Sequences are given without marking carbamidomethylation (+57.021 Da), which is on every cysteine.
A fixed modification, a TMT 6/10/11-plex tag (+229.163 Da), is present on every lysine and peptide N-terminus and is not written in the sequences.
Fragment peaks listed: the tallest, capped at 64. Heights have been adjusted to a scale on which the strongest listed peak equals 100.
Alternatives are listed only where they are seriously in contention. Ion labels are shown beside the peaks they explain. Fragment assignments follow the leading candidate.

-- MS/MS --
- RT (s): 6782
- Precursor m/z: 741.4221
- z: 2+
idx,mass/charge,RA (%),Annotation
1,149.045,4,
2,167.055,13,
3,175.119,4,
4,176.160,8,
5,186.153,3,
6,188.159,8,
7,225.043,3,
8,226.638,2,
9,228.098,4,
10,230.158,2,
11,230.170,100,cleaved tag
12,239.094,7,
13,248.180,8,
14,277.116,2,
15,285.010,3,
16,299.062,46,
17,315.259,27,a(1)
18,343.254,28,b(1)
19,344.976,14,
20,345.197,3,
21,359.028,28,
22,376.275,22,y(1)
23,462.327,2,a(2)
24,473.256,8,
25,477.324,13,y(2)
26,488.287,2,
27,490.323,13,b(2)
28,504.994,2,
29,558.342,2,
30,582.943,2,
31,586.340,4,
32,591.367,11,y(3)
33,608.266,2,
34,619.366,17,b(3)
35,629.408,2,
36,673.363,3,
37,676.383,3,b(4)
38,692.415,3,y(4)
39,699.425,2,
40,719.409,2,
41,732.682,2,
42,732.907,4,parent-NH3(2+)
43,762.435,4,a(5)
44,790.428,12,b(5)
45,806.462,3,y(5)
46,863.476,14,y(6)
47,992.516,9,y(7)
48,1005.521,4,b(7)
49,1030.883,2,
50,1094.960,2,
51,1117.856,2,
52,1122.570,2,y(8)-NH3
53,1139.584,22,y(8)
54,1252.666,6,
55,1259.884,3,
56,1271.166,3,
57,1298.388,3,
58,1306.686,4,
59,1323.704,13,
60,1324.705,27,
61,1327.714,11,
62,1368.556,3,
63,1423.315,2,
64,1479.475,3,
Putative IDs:
#1 IFEGNTNTK | 0.99
Formula: C60[13C]8H110N14[15N]2O20
Mass error: +0.3 ppm
Share of listed intensity explained: 53%
Species: Homo sapiens
Measured neutral mass: 1480.830 Da
Order not shown by the fragments: none

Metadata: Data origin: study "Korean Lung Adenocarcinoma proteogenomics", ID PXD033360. Species sampled: Homo sapiens. Experimental condition: material: lung tissue; clinical group: never-smoker lung adenocarcinoma without EGFR or ALK alteration; extract: tryptic peptides, high-pH reversed-phase fraction, global proteome; fraction: 6. Proteins were cut into peptides with trypsin. Tandem mass spectra were obtained on Q Exactive by means of HCD fragmentation.